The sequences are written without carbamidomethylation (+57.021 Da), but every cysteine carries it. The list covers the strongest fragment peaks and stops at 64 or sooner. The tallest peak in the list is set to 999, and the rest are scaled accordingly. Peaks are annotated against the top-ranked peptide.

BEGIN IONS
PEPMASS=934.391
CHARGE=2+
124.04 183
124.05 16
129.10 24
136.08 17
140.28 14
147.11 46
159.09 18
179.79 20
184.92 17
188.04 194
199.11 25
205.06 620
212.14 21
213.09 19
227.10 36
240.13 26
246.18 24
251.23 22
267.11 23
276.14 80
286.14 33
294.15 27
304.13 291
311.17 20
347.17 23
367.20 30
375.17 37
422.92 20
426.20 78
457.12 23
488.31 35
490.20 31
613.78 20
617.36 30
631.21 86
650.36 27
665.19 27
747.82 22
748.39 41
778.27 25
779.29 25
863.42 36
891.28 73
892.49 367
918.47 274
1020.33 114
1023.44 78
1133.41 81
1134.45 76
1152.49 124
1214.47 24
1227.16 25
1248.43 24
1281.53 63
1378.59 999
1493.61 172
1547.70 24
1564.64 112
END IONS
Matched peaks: y1+ 147.11, y2+ 246.18, y4+ 488.31, y5+ 617.36, y6+ 748.39, y7+ 863.42, y8+ 1023.44, y9+ 1152.49, y10+ 1281.53, y11+ 1378.59, y12+ 1493.61, y13+ 1564.64, b2+ 205.06, b3+ 304.13, b4+ 375.17, b5+ 490.20, y1-H2O+ 129.10, b3-CH4SO+ 240.13, b4-CH4SO+ 311.17, b5-CH4SO+ 426.20, a3+ 276.14, a4+ 347.17, internal PE-CO 199.11, internal DP 213.09, internal PE 227.10, internal VAD 286.14, internal PEECD 631.21
Best match: GM[Oxidation]VADPEECDMEELVK (99%)
Mods: oxidation on M2 | Theoretical neutral mass: 1866.7686 Da | From protein: NADPH--cytochrome P450 reductase (LOC113507001, A0A7E5WXT0) | Protein positions: 118-133 | Species: Trichoplusia ni | Neutral mass: 1866.767 Da | Residues whose order the peaks leave open: G1-M2, E13-L14

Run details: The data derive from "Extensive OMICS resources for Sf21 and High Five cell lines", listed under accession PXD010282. Species listed for the study: Spodoptera frugiperda and Trichoplusia ni. Sample conditions: strain: High Five; material: cells; extract: tryptic peptides, high pH reversed-phase prefractionated; method: MaxQuant Andromeda peak list, HCD FTMS. Cleavage enzyme: trypsin. Fragment peaks have been charge-reduced to 1+ wherever their charge could be determined.